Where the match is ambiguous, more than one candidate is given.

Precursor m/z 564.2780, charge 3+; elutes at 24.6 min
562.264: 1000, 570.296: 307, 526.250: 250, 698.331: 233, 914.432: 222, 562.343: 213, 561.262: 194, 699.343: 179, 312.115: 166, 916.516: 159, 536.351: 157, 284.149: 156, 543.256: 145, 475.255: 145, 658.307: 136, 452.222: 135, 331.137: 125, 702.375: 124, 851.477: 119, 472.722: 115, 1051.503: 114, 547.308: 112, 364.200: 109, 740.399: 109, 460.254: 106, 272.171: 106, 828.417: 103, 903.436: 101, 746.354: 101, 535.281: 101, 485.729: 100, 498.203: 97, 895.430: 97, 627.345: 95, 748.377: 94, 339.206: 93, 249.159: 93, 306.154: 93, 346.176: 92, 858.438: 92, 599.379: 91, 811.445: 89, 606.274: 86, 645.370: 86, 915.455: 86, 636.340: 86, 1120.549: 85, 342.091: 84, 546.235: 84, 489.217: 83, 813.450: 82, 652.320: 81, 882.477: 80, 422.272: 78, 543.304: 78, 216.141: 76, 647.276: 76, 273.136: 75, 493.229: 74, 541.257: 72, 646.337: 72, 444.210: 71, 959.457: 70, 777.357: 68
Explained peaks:
- 272.171: y2 +PR
- 570.296: y5 +PSN
- 699.343: y6 +E
- 914.432: y8 +SQ
- 1051.503: y9 +H
- 526.250: y9++
- 658.307: y11++ +TY
- 561.262: b9++
- 249.159: a2
Hits:
  YLVTYHSQEPSNPR, 0.90
Modified residues: none
Backbone bonds with an ion: 6 of 13
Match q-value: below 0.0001
Neutral mass: 1689.812 Da

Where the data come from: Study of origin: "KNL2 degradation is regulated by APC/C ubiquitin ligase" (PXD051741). Organism: Arabidopsis thaliana. The sample: extract: IgG bead affinity purification, in-gel tryptic digest. The enzyme used for digestion was trypsin. Instrument for these spectra: maXis.